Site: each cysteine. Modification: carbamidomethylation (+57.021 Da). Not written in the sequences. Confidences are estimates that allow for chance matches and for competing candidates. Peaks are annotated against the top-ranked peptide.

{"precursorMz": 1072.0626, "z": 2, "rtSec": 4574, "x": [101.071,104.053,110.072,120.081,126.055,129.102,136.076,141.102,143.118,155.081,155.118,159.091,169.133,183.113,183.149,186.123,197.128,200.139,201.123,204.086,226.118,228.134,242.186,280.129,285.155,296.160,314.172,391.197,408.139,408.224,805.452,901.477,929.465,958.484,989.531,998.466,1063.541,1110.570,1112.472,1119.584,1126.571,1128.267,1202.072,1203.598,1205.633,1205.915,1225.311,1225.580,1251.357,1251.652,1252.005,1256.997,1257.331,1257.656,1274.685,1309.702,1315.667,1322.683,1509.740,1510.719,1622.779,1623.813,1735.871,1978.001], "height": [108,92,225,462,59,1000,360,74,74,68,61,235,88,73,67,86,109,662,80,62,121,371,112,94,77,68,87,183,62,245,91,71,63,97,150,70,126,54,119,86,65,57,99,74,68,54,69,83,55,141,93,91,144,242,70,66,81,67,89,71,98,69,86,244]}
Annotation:
* 120.081 = Imm-F
* 136.076 = Imm-Y
* 200.139 = a2
* 228.134 = b2
* 242.186 = LK internal
* 280.129 = y2
* 285.155 = IGN internal
* 391.197 = b3
* 408.139 = YED internal
* 408.224 = y3
* 805.452 = y7
* 958.484 = y16++
* 989.531 = b17++
* 1063.541 = prec-NH3++
* 1112.472 = b9
* 1225.580 = b10
* 1309.702 = y11
* 1509.740 = b13
* 1622.779 = b14
* 1735.871 = b15
* 1978.001 = b17
Peptide matches:
  NIYEDAKYDIIGNILKNF	secure
Formula: C99H151N23O30
Monoisotopic mass: 2142.0997 Da
Mass error: +5.1 ppm
Backbone bonds with an ion: 11 of 17
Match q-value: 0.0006
Protein: Neutrophilic granule protein (Ngp, O08692)
Observed mass: 2142.111 Da
Order not fixed by the main ion series: N1-I2, E4-K7, Y8-D9, G12-N13

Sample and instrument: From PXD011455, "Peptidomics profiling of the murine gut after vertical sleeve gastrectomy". Sample from Mus musculus. The samples were not digested with a protease. Data were collected on Q Exactive.